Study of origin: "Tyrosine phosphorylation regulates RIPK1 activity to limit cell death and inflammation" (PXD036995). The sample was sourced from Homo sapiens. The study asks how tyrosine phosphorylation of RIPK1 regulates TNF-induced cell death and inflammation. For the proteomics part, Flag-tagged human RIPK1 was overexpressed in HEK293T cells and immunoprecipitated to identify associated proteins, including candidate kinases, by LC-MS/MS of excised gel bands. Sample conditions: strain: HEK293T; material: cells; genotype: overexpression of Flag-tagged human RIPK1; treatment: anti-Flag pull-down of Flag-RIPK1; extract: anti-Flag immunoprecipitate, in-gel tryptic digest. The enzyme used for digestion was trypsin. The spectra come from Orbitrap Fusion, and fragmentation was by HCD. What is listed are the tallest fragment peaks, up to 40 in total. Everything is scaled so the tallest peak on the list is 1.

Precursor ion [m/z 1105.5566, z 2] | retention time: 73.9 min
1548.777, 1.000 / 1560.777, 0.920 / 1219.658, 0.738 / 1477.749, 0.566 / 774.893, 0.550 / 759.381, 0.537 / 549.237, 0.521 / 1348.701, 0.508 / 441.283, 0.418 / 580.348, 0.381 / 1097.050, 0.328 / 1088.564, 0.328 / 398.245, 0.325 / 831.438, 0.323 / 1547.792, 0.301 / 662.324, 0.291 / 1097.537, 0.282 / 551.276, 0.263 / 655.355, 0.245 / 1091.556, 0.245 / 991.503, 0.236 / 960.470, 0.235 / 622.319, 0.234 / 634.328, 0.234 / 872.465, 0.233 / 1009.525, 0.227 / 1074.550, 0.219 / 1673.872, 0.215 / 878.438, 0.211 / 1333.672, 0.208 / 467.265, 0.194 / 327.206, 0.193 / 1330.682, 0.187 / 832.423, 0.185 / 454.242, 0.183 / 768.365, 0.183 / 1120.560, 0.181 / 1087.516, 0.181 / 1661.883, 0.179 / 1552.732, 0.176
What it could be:
* LVNAC[+47.9847]LAEELPHIHAFEQK: 90%
Elemental formula: C97H152N26O31S
Mass error: +6.7 ppm
Share of listed intensity explained: 62%
Backbone bonds with an ion: 12 of 18
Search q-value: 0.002
Taxon: Homo sapiens
Observed mass: 2209.099 Da
Identified fragments:
1548.777, 1.000 = y13 / 1560.777, 0.920 = ? / 1219.658, 0.738 = y10 / 1477.749, 0.566 = y12 / 774.893, 0.550 = y13^2 / 759.381, 0.537 = y6 / 549.237, 0.521 = b5 / 1348.701, 0.508 = y11 / 441.283, 0.418 = ? / 580.348, 0.381 = ? / 1097.050, 0.328 = prec-NH3^2 / 1088.564, 0.328 = y9-H2O / 398.245, 0.325 = b4 / 831.438, 0.323 = y14^2 / 1547.792, 0.301 = ? / 662.324, 0.291 = b6 / 1097.537, 0.282 = ? / 551.276, 0.263 = y4 / 655.355, 0.245 = ? / 1091.556, 0.245 = ? / 991.503, 0.236 = y8-H2O / 960.470, 0.235 = ? / 622.319, 0.234 = y5 / 634.328, 0.234 = a6 / 872.465, 0.233 = y7 / 1009.525, 0.227 = y8 / 1074.550, 0.219 = ? / 1673.872, 0.215 = ? / 878.438, 0.211 = ? / 1333.672, 0.208 = ? / 467.265, 0.194 = ? / 327.206, 0.193 = b3 / 1330.682, 0.187 = y11-H2O / 832.423, 0.185 = ? / 454.242, 0.183 = ? / 768.365, 0.183 = ? / 1120.560, 0.181 = ? / 1087.516, 0.181 = b10-NH3 / 1661.883, 0.179 = y14 / 1552.732, 0.176 = ?